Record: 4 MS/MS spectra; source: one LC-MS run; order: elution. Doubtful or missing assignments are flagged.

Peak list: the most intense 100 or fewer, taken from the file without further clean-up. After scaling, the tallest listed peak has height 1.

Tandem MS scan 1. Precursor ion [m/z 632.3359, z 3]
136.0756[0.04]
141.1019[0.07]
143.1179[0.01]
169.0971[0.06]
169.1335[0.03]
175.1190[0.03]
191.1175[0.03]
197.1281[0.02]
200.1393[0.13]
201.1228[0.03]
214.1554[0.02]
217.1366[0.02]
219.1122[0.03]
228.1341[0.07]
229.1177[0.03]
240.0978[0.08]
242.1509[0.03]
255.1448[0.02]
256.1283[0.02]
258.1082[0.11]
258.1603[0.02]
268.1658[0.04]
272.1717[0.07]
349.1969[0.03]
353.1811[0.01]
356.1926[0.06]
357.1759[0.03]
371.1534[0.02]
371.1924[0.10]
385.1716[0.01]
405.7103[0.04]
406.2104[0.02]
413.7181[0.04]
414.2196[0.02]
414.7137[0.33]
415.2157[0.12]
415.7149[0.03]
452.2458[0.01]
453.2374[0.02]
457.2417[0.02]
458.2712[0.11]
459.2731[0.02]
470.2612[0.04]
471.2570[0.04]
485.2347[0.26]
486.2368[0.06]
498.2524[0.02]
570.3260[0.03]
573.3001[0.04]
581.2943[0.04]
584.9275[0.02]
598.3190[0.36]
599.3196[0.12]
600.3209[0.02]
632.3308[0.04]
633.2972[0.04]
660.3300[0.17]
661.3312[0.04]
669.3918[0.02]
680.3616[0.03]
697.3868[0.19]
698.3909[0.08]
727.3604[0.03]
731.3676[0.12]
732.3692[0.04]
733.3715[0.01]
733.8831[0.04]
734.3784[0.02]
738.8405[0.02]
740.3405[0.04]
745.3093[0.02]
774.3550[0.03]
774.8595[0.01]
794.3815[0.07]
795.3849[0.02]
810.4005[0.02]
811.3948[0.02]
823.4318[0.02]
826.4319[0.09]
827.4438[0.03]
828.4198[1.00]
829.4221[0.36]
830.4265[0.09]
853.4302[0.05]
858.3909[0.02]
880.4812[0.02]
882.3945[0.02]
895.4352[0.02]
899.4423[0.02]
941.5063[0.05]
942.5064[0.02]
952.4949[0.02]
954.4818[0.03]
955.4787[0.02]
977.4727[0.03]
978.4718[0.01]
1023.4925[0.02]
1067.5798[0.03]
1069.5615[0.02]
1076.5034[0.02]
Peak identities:
y(8)	828.42
b(5)	598.32
y(8) iso1	829.42
y(8)^2	414.71
b(4)	485.23
b(6)	697.39
y(6)	660.33
a(2)	200.14
y(7)	731.37
y(8)^2 iso1	415.22
b(5) iso1	599.32
y(4)	458.27
QE internal	258.11
QEL internal	371.19
b(7)	826.43
y(8) iso2	830.43
QE-H2O internal	240.10
b(6) iso1	698.39
b(2)	228.13
PA-CO internal	141.10
y(2)	272.17
PA internal	169.10
b(4) iso1	486.24
b(3)	356.19
y(9)	941.51
VQEL internal	470.26
y(9)^2	471.26
y(8)-H2O^2	405.71
y(7) iso1	732.37
y(5)	573.30
y(6) iso1	661.33
parent^3	632.33
b(5)-NH3	581.29
y(1)	175.12
b(6)-NH3	680.36
y(8)^2 iso2	415.71
b(8)	954.48
a(5)	570.33
VP-CO internal	169.13
QL internal	242.15
VE internal	229.12
b(9)	1067.58
VE-CO internal	201.12
VQE internal	357.18
b(5) iso2	600.32
y(2)-NH3	255.14
PAS internal	256.13
y(9) iso1	942.51
a(6)	669.39
VP internal	197.13
PASD internal	371.15
y(10)	1069.56
y(4) iso1	459.27
a(4)	457.24
y(8)-H2O^2 iso1	406.21
QL-CO internal	214.16
b(8) iso1	955.48
QEL-H2O internal	353.18
y(7) iso2	733.37
Proposed sequence: (+57.02)-AVQELVEQLPASDSVPR [0.75]

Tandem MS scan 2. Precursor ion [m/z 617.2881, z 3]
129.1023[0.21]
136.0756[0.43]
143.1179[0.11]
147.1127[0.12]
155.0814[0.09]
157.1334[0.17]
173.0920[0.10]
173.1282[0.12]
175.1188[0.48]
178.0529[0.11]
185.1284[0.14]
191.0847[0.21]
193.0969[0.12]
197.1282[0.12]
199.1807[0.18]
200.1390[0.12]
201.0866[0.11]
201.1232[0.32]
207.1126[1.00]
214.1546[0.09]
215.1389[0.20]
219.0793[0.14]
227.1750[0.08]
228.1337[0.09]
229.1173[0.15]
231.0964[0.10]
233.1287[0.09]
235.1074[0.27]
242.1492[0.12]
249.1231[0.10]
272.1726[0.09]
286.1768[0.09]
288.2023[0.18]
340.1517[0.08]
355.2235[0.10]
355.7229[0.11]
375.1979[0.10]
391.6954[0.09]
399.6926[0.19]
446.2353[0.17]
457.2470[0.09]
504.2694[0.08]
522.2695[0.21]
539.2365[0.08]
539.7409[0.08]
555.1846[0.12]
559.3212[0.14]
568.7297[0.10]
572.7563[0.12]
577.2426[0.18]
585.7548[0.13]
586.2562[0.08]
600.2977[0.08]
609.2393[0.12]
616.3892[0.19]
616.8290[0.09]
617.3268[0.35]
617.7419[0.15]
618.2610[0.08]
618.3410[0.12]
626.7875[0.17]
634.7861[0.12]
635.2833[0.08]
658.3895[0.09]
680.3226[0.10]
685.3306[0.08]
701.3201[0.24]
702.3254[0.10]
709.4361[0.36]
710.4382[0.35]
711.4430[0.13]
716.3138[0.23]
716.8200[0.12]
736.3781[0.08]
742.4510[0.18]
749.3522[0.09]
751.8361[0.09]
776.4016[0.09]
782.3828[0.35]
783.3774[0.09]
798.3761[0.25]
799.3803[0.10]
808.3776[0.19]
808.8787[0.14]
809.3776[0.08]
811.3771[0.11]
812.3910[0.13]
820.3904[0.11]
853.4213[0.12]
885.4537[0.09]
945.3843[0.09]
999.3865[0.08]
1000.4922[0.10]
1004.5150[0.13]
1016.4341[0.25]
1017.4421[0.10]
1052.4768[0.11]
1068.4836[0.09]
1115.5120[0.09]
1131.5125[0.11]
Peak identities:
a(2)	207.11
y(1)	175.12
imm Y	136.08
b(2)	235.11
y(6)	798.38
y(11)^2	716.31
y(4)	522.27
y(6)^2	399.69
y(13)^2	808.38
y(13)^2 iso1	808.88
y(10)^2	634.79
y(11)^2 iso1	716.82
y(9)	1131.51
b(9)	1052.48
y(6) iso1	799.38
y(3)	375.20
y(12)^2	751.84
y(10)^2 iso1	635.28
y(13)^2 iso2	809.38
y(5)	685.33
Proposed sequence: SFIAYHDFAP(+15.99)YFAER [0.65]; alternatively SFIAYH(+15.99)DFAPYFAER [0.10]
The site of the modification is ambiguous.

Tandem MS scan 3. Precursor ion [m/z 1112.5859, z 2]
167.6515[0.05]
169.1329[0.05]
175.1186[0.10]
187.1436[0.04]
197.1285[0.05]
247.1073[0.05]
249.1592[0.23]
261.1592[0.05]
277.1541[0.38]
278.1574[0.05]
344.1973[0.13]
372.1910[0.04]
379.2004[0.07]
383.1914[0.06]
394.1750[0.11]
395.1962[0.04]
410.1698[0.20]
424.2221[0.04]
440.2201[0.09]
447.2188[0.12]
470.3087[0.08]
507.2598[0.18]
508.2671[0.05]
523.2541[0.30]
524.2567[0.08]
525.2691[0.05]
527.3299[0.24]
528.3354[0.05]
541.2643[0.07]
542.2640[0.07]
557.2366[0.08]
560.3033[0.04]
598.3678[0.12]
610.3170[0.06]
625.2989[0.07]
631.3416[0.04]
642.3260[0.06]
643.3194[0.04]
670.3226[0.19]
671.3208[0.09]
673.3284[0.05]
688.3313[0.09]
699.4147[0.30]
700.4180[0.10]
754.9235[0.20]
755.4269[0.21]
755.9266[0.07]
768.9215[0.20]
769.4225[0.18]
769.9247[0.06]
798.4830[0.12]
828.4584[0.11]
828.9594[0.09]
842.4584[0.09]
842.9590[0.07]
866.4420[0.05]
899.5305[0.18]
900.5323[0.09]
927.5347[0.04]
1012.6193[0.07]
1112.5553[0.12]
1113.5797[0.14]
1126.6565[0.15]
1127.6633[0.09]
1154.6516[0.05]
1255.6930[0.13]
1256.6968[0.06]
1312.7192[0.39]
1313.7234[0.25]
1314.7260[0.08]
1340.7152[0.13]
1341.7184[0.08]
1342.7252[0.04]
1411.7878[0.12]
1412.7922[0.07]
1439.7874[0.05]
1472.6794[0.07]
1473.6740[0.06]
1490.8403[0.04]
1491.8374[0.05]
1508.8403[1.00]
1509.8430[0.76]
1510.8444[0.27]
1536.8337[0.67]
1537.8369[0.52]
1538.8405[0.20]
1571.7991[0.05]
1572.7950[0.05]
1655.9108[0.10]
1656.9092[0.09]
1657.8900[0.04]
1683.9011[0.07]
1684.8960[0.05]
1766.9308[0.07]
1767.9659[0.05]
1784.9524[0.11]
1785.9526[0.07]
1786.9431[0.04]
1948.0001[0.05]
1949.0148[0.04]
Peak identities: none made
Proposed sequence: not identified

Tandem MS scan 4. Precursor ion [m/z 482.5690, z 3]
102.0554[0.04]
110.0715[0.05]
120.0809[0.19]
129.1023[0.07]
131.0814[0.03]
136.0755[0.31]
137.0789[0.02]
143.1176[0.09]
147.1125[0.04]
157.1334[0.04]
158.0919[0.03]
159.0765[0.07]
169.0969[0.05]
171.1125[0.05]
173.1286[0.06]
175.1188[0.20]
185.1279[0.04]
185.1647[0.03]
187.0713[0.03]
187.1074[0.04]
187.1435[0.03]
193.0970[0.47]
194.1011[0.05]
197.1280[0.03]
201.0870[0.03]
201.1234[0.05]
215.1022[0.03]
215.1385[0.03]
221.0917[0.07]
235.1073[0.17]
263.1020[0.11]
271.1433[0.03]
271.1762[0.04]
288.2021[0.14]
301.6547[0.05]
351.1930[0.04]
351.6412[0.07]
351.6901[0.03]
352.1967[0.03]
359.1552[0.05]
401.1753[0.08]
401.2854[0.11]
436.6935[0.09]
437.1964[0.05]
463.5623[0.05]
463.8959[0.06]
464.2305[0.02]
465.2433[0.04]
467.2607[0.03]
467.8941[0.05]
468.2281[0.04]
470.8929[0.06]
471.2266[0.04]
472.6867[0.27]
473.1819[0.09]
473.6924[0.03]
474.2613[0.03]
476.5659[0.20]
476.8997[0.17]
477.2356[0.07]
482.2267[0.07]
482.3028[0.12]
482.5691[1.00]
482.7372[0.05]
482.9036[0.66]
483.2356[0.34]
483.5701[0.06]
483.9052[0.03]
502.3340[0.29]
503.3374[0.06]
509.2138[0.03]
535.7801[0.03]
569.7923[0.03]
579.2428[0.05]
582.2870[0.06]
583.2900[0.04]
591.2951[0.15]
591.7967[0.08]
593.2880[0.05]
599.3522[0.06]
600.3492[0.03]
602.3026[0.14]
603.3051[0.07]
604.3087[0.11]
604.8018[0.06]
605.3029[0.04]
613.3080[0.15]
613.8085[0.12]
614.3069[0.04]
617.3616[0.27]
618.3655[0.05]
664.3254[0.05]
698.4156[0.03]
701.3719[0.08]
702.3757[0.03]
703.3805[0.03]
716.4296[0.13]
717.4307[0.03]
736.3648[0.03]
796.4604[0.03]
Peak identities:
parent^3	482.57
parent^3 iso1	482.90
a(2)	193.10
parent^3 iso2	483.24
imm Y	136.08
y(4)	502.33
y(5)	617.36
parent-H2O^3	476.57
y(1)	175.12
parent-H2O^3 iso1	476.90
y(11)^2	613.31
y(2)	288.20
y(6)	716.43
y(11)^2 iso1	613.81
y(3)	401.29
y(11)-H2O^2	604.31
parent-H2O^3 iso2	477.24
SA internal	159.08
b(2)	221.09
parent^3 iso3	483.57
y(4) iso1	503.34
y(12)^3 iso1	463.90
y(5)-H2O	599.35
y(5) iso1	618.37
a(2) iso1	194.10
y(12)^3	463.56
AI-CO internal	157.13
AI internal	185.13
y(2)-NH3	271.18
VD-CO internal	187.11
y(11)^2 iso2	614.31
TI internal	215.14
SA-CO internal	131.08
y(6)-H2O	698.42
y(6) iso1	717.43
TI-CO internal	187.14
TI-H2O internal	197.13
y(10)^2	569.79
y(1)-NH3	158.09
VD internal	215.10
y(12)^3 iso2	464.23
imm Y iso1	137.08
Proposed sequence: GYSAEAIVDTILR plus a calcium ion in place of two protons (+37.947 Da), site not determined [0.90]

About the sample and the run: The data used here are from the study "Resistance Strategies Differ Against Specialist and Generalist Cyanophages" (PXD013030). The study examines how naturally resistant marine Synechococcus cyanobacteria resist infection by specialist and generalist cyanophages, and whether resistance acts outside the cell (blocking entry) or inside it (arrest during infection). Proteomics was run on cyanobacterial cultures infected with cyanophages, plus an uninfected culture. Digestion enzyme: trypsin. Acquired on Q Exactive with HCD.